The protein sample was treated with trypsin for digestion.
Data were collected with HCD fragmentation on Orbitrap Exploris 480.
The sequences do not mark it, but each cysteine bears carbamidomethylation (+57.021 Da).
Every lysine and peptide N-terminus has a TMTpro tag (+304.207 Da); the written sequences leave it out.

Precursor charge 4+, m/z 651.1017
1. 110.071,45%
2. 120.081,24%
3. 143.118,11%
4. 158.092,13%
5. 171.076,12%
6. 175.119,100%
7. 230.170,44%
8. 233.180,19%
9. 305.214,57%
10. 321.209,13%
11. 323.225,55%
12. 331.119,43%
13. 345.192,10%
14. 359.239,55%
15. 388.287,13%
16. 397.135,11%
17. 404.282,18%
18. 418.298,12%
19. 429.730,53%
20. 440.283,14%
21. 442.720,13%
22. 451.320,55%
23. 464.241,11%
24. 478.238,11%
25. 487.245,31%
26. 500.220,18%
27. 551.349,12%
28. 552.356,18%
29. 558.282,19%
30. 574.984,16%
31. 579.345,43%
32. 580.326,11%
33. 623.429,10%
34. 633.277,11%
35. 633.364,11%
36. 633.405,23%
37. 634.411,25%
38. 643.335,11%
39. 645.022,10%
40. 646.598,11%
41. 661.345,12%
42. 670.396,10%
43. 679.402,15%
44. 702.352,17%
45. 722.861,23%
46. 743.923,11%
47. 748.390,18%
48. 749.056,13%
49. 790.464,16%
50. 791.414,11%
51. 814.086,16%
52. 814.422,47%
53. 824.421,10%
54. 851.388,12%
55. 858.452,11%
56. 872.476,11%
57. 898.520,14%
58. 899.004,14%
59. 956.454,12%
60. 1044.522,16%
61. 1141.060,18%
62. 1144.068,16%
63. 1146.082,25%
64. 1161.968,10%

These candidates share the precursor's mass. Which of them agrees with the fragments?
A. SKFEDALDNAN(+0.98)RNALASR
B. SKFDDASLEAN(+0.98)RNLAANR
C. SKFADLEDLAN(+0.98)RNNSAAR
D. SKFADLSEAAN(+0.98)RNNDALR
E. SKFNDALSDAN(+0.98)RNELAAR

Option D: SKFADLSEAAN(+0.98)RNNDALR. Compare the matched b and y ions: 1 for A, 1 for B, 3 for C, 14 for D and 1 for E.

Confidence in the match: 99%
Peak assignments: 120.081: imm. F, 158.092: y1-NH3, 175.119: y1, 305.214: intact tag, 359.239: y3, 429.730: y7++, 478.238: y8-H2O++, 487.245: y8++, 500.220: int(N(+0.98)RNN), 558.282: y10++, 579.345: b5++, 646.598: prec-H2O++++, 670.396: b7-H2O++, 679.402: b7++, 702.352: y6, 722.861: y13++, 743.923: b8++, 748.390: b15+++, 858.452: y7, 872.476: b11++, 956.454: y8-NH3, 1044.522: y9